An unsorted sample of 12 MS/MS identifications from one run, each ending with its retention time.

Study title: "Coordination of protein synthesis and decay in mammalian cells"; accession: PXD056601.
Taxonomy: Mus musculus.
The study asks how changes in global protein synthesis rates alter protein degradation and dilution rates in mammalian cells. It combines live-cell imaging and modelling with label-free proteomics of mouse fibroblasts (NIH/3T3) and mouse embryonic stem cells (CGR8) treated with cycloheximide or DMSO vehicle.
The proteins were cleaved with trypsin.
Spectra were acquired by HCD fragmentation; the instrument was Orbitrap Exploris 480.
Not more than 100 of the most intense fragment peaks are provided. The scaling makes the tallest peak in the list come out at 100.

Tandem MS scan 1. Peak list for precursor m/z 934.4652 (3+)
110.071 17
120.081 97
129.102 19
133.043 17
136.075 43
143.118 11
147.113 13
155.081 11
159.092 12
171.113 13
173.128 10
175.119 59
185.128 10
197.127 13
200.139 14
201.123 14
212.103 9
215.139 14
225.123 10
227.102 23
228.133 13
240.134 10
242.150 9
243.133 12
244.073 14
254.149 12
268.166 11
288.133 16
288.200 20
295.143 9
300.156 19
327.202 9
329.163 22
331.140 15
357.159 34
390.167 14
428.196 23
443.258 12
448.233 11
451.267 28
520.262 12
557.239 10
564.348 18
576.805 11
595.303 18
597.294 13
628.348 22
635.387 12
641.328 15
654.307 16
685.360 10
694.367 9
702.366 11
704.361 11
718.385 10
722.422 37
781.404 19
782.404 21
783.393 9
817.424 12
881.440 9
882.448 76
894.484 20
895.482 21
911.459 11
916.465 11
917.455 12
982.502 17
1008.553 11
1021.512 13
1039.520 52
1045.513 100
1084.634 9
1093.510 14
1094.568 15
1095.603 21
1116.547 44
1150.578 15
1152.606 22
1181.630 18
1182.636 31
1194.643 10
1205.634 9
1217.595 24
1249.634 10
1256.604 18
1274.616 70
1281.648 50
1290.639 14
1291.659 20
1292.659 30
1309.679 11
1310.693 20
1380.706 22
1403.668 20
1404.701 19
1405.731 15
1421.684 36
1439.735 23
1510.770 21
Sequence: LGFGGPVGPEAGLEVFGTAYC[+57.0215]SALYLR
How sure: confident, 99%
Matched peaks: y(8) at 1045.51; immonium F at 120.08; y(7) at 882.45; y(11) at 1274.62; y(1) at 175.12; b(12) at 1039.52; b(14) at 1281.65; y(9) at 1116.55; immonium Y at 136.08; y(6) at 722.42; y(12) at 1421.68; y(3) at 451.27; y(10) at 1217.60; int PE at 227.10; b(15) at 1380.71; b(13) at 1152.61; b(7) at 628.35; y(2) at 288.20; y(12)-H2O at 1403.67; int GLE at 300.16; y(4) at 564.35; y(11)-H2O at 1256.60; immonium C(cam) at 133.04; b(11) at 982.50; int LE-CO at 215.14; b(2) at 171.11; b(12)-H2O at 1021.51; int PV at 197.13; y(5) at 635.39; int GPV at 254.15; int LE at 243.13; int GP at 155.08; b(10) at 911.46; a(2) at 143.12; int LE-H2O at 225.12; b(8) at 685.36; int AL at 185.13; int AGL at 242.15; int GGP at 212.10
tR = 132.9 min

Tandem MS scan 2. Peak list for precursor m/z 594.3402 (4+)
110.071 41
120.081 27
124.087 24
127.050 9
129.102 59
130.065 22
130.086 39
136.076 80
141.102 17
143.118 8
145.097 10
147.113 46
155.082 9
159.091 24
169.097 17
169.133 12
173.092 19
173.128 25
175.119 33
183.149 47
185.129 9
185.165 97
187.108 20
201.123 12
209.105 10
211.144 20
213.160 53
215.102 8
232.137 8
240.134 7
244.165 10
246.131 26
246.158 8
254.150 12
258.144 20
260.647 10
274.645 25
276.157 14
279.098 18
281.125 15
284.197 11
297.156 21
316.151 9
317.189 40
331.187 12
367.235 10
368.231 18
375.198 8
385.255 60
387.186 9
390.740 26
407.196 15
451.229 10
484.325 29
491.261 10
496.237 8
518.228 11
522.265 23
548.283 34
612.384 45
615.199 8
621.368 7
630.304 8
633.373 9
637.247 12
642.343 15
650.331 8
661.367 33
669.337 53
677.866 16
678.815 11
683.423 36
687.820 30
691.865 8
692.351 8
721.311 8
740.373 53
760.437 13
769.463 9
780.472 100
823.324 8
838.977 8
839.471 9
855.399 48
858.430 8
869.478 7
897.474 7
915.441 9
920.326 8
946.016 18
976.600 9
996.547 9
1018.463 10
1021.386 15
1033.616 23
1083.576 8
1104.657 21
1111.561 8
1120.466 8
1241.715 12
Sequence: VLATVDVNLAHHAGPVPAQVPLR
How sure: confident, 99%
Matched peaks: y(7) at 780.47; a(2) at 185.17; y(3) at 385.26; b(2) at 213.16; y(5) at 612.38; immonium H at 110.07; y(6) at 683.42; y(1) at 175.12; y(4) at 484.33; y(7)++ at 390.74; y(10) at 1033.62; int PAQ at 297.16; y(11) at 1104.66; b(19)++ at 946.02; y(3)-NH3 at 368.23; int GPV at 254.15; y(12) at 1241.72; b(3) at 284.20; b(4)-H2O at 367.24; int ATVD at 387.19; int TVD at 316.15; y(9) at 976.60; y(16)++ isotope at 839.47; y(16)++ at 838.98; y(12)++ at 621.37
tR = 94.3 min

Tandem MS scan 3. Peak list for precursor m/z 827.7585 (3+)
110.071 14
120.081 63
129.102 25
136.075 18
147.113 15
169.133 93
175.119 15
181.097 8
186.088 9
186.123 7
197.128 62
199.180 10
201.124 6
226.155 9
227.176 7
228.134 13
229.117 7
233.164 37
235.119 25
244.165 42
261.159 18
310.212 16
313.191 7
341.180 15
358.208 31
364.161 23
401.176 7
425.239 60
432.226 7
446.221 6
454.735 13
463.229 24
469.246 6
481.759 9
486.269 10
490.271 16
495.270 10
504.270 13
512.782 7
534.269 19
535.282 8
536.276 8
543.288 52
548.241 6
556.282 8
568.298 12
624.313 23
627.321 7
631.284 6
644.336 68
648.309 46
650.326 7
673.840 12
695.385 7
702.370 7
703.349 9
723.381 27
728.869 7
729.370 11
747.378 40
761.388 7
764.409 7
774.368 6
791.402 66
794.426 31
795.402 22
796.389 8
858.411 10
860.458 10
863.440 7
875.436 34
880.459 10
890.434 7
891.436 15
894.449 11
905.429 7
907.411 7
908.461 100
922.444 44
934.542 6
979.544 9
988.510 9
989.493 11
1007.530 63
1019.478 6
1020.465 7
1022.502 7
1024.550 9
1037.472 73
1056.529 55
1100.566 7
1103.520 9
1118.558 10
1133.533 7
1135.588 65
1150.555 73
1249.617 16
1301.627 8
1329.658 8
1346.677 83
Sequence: LFPHEVANVQPVLDMFTGQNPK
How sure: confident, 99%
Matched peaks: b(8) at 908.46; int PV-CO at 169.13; y(12) at 1346.68; y(9) at 1037.47; y(10) at 1150.56; y(6) at 644.34; y(7) at 791.40; b(10) at 1135.59; b(9) at 1007.53; immonium F at 120.08; int PV at 197.13; int PVLD at 425.24; y(5) at 543.29; int PHEVAN at 648.31; y(8) at 922.44; y(2) at 244.17; a(2) at 233.16; b(3) at 358.21; b(7) at 794.43; b(6) at 723.38; int PH at 235.12; y(1)-H2O at 129.10; int PHEV at 463.23; int PHE at 364.16; b(5) at 624.31; int PHEVA at 534.27; b(2) at 261.16; y(11) at 1249.62; int PVL at 310.21; y(1) at 147.11; b(8)-NH3 at 891.44; y(3)-NH3 at 341.18; immonium H at 110.07; int VQ at 228.13; b(9)++ at 504.27; b(8)++ at 454.74; y(12)++ at 673.84; b(10)++ at 568.30; b(18)-H2O++ at 989.49; y(13)-H2O++ isotope at 729.37; b(10)-NH3 at 1118.56; b(4) at 495.27; y(4) at 486.27; int AN at 186.09; int PVLDMF at 703.35; y(2)-H2O at 226.16; y(12)-NH3 at 1329.66; int PVLDM at 556.28; int EV at 229.12; a(6) at 695.39; int TGQN at 401.18; y(13)-H2O++ at 728.87; y(10)-NH3 at 1133.53; int EV-CO at 201.12; b(8)-NH3++ at 446.22
tR = 121.7 min

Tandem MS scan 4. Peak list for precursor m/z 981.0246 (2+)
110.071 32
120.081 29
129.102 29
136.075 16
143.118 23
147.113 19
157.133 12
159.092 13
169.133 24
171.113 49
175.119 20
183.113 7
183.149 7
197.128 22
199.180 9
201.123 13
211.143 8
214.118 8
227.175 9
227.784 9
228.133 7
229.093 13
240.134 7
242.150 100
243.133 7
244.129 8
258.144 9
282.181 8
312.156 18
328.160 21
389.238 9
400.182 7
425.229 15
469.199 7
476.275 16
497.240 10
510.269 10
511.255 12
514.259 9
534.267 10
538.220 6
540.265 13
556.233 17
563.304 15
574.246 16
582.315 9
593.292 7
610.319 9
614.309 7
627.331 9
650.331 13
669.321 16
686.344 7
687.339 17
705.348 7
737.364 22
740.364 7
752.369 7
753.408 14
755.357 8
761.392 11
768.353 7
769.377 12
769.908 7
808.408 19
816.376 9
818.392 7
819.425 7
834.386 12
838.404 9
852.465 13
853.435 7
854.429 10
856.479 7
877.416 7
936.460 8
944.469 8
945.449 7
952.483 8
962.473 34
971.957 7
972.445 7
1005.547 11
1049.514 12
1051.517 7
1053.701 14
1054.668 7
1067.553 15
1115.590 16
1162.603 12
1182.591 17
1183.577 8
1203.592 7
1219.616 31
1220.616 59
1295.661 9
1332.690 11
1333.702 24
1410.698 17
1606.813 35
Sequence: GIAIPVDLDSQVNTLFMK
How sure: confident, 99%
Matched peaks: b(3) at 242.15; b(2) at 171.11; y(14) at 1606.81; y(1)-H2O at 129.10; immonium F at 120.08; a(2) at 143.12; y(1) at 147.11; int PVD at 312.16; y(10) at 1182.59; y(12) at 1410.70; y(9) at 1067.55; int PVDLD at 540.27; y(7) at 852.47; y(11) at 1295.66; int AIP at 282.18
tR = 127.1 min

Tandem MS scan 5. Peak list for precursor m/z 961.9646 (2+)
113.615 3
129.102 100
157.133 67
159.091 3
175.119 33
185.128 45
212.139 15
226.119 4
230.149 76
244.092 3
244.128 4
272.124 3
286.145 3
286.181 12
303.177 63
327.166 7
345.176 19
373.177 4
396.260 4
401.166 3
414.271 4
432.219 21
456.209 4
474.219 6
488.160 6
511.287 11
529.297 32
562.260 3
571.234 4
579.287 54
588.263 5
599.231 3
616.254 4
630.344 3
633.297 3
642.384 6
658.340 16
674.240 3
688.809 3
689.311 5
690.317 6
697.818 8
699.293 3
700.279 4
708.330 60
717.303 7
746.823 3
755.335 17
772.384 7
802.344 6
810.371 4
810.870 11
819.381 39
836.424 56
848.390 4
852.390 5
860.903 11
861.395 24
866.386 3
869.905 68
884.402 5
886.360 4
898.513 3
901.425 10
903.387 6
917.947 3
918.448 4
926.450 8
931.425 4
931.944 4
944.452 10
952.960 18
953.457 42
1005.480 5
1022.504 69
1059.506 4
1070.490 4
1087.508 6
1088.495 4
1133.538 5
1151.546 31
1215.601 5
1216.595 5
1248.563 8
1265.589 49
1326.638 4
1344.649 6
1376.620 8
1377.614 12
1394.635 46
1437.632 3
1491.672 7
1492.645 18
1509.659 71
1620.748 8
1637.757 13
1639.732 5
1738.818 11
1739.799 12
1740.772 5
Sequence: AITKDENEWKEFEQR
How sure: confident, 99%
Matched peaks: int TK at 230.15; y(11) at 1509.66; y(7) at 1022.50; y(13)++ at 869.91; a(2) at 157.13; y(2) at 303.18; y(5) at 708.33; y(6) at 836.42; y(4) at 579.29; y(9) at 1265.59; y(10) at 1394.64; b(2) at 185.13; prec-NH3++ at 953.46; y(12)++ at 819.38; y(1) at 175.12; b(5) at 529.30; y(8) at 1151.55; y(13)-NH3++ at 861.40; y(3) at 432.22; int TKD at 345.18; prec-H2O++ at 952.96; y(11)-NH3 at 1492.65; y(11)++ at 755.34; b(6) at 658.34; int TK-H2O at 212.14; y(12) at 1637.76; y(10)-NH3 at 1377.61; y(13)-H2O++ at 860.90; b(5)-H2O at 511.29; b(8) at 901.43; y(10)++ at 697.82; y(10)-H2O at 1376.62; y(9)-NH3 at 1248.56; y(14)++ at 926.45; b(13) at 1620.75; b(7) at 772.38; int TKD-H2O at 327.17; int DENE at 488.16; int TKDE at 474.22; y(5)-H2O at 690.32; b(9) at 1087.51; b(11) at 1344.65; b(10) isotope at 1216.60; y(10)-NH3++ at 689.31; b(10) at 1215.60; y(8)-H2O at 1133.54; b(8)-NH3 at 884.40; y(7)-NH3 at 1005.48; b(11)-H2O at 1326.64; a(9) at 1059.51; int KD at 244.13; y(12)-H2O++ at 810.37; b(4) at 414.27; b(4)-H2O at 396.26; y(10)-H2O++ at 688.81; immonium W at 159.09; y(11)-NH3++ at 746.82; a(6) at 630.34; int EN at 244.09; y(4)-NH3 at 562.26; b(14)-NH3++ at 866.39; y(9)++ at 633.30
tR = 69.9 min

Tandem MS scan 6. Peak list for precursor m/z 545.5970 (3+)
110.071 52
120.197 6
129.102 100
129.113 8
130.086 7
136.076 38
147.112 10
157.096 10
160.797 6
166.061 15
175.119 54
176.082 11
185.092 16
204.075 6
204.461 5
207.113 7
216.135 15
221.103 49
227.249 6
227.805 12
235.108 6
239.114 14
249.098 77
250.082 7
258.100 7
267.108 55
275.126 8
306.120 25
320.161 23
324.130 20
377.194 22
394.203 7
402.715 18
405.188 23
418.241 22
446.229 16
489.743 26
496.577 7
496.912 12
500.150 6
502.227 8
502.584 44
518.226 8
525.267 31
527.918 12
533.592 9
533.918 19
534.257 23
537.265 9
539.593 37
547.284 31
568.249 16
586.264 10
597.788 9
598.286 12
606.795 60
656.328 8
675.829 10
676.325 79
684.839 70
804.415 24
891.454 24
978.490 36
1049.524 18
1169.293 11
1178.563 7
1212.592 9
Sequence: EHGVYASSKEEKDR
How sure: confident, 99%
Matched peaks: int GV-CO at 129.10; y(5) at 676.33; b(2)-H2O at 249.10; y(12)++ at 684.84; y(10)++ at 606.80; b(2) at 267.11; y(1) at 175.12; immonium H at 110.07; y(13)+++ at 502.58; immonium Y at 136.08; prec-H2O+++ at 539.59; y(8) at 978.49; y(4) at 547.28; y(9)++ at 525.27; y(8)++ at 489.74; b(3)-H2O at 306.12; y(7) at 891.45; y(6) at 804.42; b(4)-H2O at 405.19; int GVY at 320.16; y(3) at 418.24; b(3) at 324.13; y(9) at 1049.52; y(6)++ at 402.72; y(7)++ at 446.23; b(5)-H2O at 568.25; int SK at 216.14; a(2) at 239.11; y(10)-NH3++ at 598.29; y(12)-H2O++ at 675.83; int GV at 157.10; b(5) at 586.26; y(10) at 1212.59; y(10)-H2O++ at 597.79; immonium R at 129.11; y(11)++ at 656.33; int YA-CO at 207.11; y(6)-NH3++ at 394.20; int YA at 235.11
tR = 32.3 min

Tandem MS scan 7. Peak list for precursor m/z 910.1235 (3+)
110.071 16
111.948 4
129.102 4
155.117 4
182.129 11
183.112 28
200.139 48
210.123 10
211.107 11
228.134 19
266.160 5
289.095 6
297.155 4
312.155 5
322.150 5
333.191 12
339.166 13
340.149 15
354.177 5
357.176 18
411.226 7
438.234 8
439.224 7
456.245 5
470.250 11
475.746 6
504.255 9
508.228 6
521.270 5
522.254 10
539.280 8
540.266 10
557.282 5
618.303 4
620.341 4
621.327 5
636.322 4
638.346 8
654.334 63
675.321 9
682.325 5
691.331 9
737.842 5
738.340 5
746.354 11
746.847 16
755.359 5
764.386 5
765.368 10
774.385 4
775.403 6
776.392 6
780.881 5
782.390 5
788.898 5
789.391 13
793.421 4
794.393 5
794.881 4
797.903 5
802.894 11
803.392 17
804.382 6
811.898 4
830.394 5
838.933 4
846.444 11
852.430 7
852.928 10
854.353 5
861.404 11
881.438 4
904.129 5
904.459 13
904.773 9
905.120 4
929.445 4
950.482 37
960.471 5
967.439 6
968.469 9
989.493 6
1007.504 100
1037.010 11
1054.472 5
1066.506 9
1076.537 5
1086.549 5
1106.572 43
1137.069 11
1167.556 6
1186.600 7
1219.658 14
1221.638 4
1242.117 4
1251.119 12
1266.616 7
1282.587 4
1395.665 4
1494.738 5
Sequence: QVEVTVHKGDQC[+57.0215]QLVGPAQPSHWK
How sure: confident, 99%
Matched peaks: y(9) at 1007.50; y(5) at 654.33; a(2) at 200.14; y(10) at 1106.57; y(8) at 950.48; b(2) at 228.13; b(3) at 357.18; b(14)-NH3++ at 803.39; immonium H at 110.07; b(13)-NH3++ at 746.85; b(3)-NH3 at 340.15; y(11) at 1219.66; b(3)-H2O at 339.17; prec-H2O+++ isotope at 904.46; y(22)++ at 1251.12; y(2) at 333.19; y(18)++ at 1037.01; b(13)-H2O++ at 746.35; b(14)-H2O++ at 802.89; y(3) at 470.25; y(20)++ at 1137.07; b(2)-NH3 at 211.11; y(6)-NH3 at 765.37; b(2)-H2O at 210.12; b(5)-NH3 at 540.27; b(15)-NH3++ at 852.93; b(12)++ at 691.33; y(9)++ at 504.26; y(17)++ at 968.47; b(5)-H2O at 539.28; b(4)-H2O at 438.23; b(6)-H2O at 638.35; y(21)++ at 1186.60; b(15)-H2O++ at 852.43; y(8)++ at 475.75; int QC[+57.0215] at 289.10; b(7)-NH3 at 776.39; b(7)-H2O at 775.40; y(9)-H2O at 989.49; int PSHW at 508.23; int GPAQ at 354.18; b(13)++ at 755.36; prec-H2O+++ at 904.13; y(6) at 782.39; int HK at 266.16; y(6)-H2O at 764.39; b(12)-H2O++ at 682.33; b(10)-NH3 at 1076.54; int PSH at 322.15; b(20)++ at 1086.55; b(4) at 456.25; y(1)-H2O at 129.10; y(5)-H2O at 636.32; y(22)-H2O++ at 1242.12; b(14)++ at 811.90; int PAQ at 297.16; b(7) at 793.42; b(16)-NH3++ at 881.44
tR = 68.0 min

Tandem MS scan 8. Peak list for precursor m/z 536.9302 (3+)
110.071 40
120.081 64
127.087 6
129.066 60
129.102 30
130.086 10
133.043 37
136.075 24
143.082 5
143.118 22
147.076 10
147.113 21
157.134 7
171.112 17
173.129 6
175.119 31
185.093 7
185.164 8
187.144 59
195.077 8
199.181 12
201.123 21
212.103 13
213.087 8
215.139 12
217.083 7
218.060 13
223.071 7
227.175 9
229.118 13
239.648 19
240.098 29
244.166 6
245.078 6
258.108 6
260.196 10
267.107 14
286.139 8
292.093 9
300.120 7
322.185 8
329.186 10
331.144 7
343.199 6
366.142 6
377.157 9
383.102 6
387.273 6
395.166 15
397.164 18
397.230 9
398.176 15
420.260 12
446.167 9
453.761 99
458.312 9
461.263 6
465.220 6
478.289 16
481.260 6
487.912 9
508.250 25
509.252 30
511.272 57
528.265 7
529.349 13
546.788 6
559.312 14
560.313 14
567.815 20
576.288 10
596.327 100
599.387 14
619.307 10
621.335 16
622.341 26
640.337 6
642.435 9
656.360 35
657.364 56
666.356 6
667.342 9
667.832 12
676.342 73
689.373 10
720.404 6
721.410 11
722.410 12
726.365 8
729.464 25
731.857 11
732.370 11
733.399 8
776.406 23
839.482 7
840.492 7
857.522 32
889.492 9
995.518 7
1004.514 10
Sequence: EQC[+57.0215]GLDLSIDRFR
How sure: confident, 99%
Matched peaks: y(10)++ at 596.33; y(7)++ at 453.76; y(11)++ at 676.34; immonium F at 120.08; y(8)++ at 511.27; immonium C(cam) at 133.04; y(1) at 175.12; b(2)-H2O at 240.10; y(6)-NH3 at 776.41; y(9)++ at 567.82; y(3)++ at 239.65; y(3) at 478.29; y(11)-NH3++ at 667.83; y(12)-NH3++ at 731.86; y(8)-NH3 at 1004.51; y(4)-NH3 at 576.29; y(5)-NH3 at 689.37; y(7)-NH3 at 889.49; y(11)-H2O++ at 667.34; int C[+57.0215]GLD at 446.17; y(2) at 322.19; int GLD at 286.14; int C[+57.0215]GL at 331.14; b(2) at 258.11; y(3)-NH3 at 461.26
tR = 93.7 min

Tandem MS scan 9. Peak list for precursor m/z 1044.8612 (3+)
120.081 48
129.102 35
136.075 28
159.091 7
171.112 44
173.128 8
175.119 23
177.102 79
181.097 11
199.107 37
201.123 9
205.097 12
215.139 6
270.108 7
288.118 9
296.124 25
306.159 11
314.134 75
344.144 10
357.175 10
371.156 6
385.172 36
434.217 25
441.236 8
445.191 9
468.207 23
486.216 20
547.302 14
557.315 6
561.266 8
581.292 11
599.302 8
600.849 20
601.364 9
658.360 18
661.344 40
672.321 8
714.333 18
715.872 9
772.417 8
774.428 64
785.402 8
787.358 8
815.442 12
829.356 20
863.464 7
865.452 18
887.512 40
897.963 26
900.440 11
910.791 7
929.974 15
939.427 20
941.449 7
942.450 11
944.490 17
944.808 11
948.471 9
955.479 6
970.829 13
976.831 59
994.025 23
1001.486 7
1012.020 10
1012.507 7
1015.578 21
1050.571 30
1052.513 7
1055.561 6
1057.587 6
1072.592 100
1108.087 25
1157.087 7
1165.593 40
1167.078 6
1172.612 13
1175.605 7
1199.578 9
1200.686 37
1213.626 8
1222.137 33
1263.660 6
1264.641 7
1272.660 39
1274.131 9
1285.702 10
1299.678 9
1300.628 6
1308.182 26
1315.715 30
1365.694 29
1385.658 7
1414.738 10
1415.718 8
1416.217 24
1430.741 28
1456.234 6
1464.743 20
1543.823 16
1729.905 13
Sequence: GFPTDATLDDIKEWLDDKGQILNIQMR
How sure: confident, 99%
Matched peaks: y(9) at 1072.59; a(2) at 177.10; int PTD at 314.13; y(6) at 774.43; y(25)+++ at 976.83; immonium F at 120.08; int PT-CO at 171.11; y(5) at 661.34; y(7) at 887.51; y(19)++ at 1165.59; y(21)++ at 1272.66; int PT at 199.11; y(10) at 1200.69; int PTDA at 385.17; y(20)++ at 1222.14; y(17)++ at 1050.57; y(11) at 1315.72; y(23)++ at 1365.69; y(12) at 1430.74; y(22)++ at 1308.18; y(3) at 434.22; y(18)++ at 1108.09; int PTD-H2O at 296.12; y(24)++ at 1416.22; y(1) at 175.12; y(16)++ at 994.03; y(8) at 1015.58; y(10)++ at 600.85; int PTDAT at 486.22; y(25)++ at 1464.74; y(11)++ at 658.36; y(14)++ at 865.45; y(13) at 1543.82; y(15)++ at 929.97; y(4) at 547.30; y(14) at 1729.91; b(2) at 205.10; int PT-H2O at 181.10; y(2) at 306.16; int LDD at 344.14; int TDA at 288.12; y(12)++ at 715.87; int TLDD at 445.19; int PTDATL at 599.30; y(20)-NH3++ at 1213.63; y(13)++ at 772.42; y(19)-NH3++ at 1157.09; int TDA-H2O at 270.11; immonium W at 159.09; b(13)-H2O at 1385.66; int TL at 215.14; y(9)-NH3 at 1055.56; y(21)-H2O++ at 1263.66; y(25)-NH3++ at 1456.23
Likely also present: SIYPTLEIDIEGELQQLK [z=2] - b(2) at 201.12; y(9) at 1057.59; y(10) at 1172.61; y(11) at 1285.70; y(12) at 1414.74
tR = 129.3 min

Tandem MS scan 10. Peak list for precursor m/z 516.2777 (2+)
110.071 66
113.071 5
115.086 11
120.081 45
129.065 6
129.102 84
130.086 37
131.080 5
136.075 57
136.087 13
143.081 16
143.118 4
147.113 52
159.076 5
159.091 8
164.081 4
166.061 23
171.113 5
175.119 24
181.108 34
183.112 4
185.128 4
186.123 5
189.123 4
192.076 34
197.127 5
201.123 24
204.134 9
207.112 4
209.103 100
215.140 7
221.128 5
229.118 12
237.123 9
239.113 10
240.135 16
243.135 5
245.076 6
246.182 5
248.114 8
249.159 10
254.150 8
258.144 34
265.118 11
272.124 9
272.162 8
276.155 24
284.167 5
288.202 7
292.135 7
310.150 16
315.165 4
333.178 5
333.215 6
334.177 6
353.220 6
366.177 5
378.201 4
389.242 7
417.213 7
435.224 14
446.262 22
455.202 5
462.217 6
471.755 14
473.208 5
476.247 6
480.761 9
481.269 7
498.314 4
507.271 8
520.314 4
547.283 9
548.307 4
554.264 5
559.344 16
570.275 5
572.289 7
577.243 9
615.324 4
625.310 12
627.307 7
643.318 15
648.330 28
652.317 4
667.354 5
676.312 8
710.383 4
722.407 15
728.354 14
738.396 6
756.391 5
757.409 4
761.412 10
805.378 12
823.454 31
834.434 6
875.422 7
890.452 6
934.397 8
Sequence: AHTYLGIEK
How sure: confident, 99%
Matched peaks: b(2) at 209.10; y(1)-H2O at 129.10; immonium H at 110.07; immonium Y at 136.08; y(1) at 147.11; y(1)-NH3 at 130.09; y(2)-H2O at 258.14; a(2) at 181.11; y(7) at 823.45; y(2) at 276.16; y(4) at 446.26; b(3) at 310.15; y(5) at 559.34; y(6) at 722.41; b(6) at 643.32; int TYLG at 435.22; y(8)-H2O++ at 471.76; b(6)-H2O at 625.31; int TY at 265.12; int HT at 239.11; int TY-CO at 237.12; y(8)++ at 480.76; prec-H2O++ at 507.27; int IE-CO at 215.14; y(3) at 389.24; b(7)-H2O at 738.40; int YLG at 334.18; b(4) at 473.21; int IE at 243.14; int LG at 171.11; b(4)-H2O at 455.20; int TYL at 378.20; a(6) at 615.32; int LG-CO at 143.12
Likely also present: AAEITASVDR [z=2] - b(2) at 143.08; y(1) at 175.12; b(3) at 272.12; y(4) at 476.25; y(5) at 547.28; y(6) at 648.33; y(7) at 761.41; y(8) at 890.45
tR = 54.1 min

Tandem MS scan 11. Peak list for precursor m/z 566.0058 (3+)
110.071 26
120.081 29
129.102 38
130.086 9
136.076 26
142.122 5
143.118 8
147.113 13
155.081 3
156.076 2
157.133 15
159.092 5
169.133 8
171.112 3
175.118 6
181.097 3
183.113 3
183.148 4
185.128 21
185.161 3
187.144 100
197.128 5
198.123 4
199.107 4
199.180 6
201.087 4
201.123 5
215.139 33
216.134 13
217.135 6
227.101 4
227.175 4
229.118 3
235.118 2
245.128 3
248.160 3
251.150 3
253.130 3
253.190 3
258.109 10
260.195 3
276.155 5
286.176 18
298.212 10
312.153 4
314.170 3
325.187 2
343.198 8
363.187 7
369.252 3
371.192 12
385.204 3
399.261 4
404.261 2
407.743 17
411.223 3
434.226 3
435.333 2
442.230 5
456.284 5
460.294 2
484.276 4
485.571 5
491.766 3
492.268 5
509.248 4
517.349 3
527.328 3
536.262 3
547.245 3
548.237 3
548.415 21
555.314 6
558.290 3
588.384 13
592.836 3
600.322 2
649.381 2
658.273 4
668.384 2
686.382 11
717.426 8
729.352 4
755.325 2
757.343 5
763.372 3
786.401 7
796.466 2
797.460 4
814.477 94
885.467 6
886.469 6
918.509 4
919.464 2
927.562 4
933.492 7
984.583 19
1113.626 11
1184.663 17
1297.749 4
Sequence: TIAIIAEGIPEALTRK
How sure: confident, 99%
Matched peaks: a(2) at 187.14; y(7) at 814.48; y(1)-H2O at 129.10; b(2) at 215.14; int IA at 185.13; y(9) at 984.58; b(3) at 286.18; y(7)++ at 407.74; y(11) at 1184.66; int IA-CO at 157.13; y(1) at 147.11; y(5) at 588.38; int IAEG at 371.19; y(10) at 1113.63; int IAI at 298.21; int AEG at 258.11; y(1)-NH3 at 130.09; int GI-CO at 143.12; y(6) at 717.43; int II-CO at 199.18; b(2)-H2O at 197.13; int AE at 201.09; y(12) at 1297.75; y(8) at 927.56; y(7)-NH3 at 797.46; int II at 227.18; int PE at 227.10; b(4) at 399.26; int PE-CO at 199.11; int IPEA at 411.22; int GI at 171.11; y(4) at 517.35; int IAE at 314.17; int AIIA at 369.25; y(11)++ at 592.84; y(12)++ at 649.38; y(3) at 404.26; y(7)-H2O at 796.47
tR = 110.7 min

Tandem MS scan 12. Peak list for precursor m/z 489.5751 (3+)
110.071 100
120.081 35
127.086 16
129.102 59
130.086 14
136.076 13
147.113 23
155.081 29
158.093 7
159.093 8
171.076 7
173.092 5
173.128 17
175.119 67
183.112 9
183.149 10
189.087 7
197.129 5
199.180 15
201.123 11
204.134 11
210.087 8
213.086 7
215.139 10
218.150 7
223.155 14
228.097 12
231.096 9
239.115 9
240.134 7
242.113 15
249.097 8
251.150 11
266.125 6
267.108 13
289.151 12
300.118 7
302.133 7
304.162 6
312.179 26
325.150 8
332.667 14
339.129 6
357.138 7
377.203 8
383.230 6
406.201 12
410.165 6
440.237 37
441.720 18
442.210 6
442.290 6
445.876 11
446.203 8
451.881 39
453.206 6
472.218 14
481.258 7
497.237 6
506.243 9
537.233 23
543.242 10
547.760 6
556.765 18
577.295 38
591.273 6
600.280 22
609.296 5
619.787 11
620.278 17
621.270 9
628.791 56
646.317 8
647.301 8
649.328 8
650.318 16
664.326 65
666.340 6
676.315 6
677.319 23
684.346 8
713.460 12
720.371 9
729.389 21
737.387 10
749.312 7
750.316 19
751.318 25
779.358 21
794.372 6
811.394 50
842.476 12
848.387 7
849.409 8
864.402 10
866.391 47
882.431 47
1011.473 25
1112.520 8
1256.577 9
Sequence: IPGSTEAFSHQHR
How sure: confident, 99%
Matched peaks: immonium H at 110.07; y(1) at 175.12; y(5) at 664.33; y(11)++ at 628.79; y(6) at 811.39; y(7) at 882.43; y(12)+++ at 451.88; y(4) at 577.30; y(3) at 440.24; immonium F at 120.08; int PG at 155.08; y(2) at 312.18; y(8) at 1011.47; y(12)++ at 677.32; y(10)++ at 600.28; y(7)++ at 441.72; y(9)++ at 556.77; y(11)-NH3++ at 620.28; int PG-CO at 127.09; int PGS at 242.11; y(5)++ at 332.67; y(6)++ at 406.20; y(4)++ at 289.15; y(11)-H2O++ at 619.79; int PGSTEA at 543.24; a(2) at 183.15; y(8)++ at 506.24; y(11) at 1256.58; int TE at 231.10; y(9) at 1112.52; y(5)-H2O at 646.32; y(5)-NH3 at 647.30; y(1)-NH3 at 158.09; int ST-H2O at 171.08; int ST at 189.09; int TE-H2O at 213.09; int TEA at 302.13; y(6)-NH3 at 794.37; y(10)-H2O++ at 591.27; y(8)-H2O++ at 497.24; int HQ at 266.13; y(9)-H2O++ at 547.76
tR = 47.5 min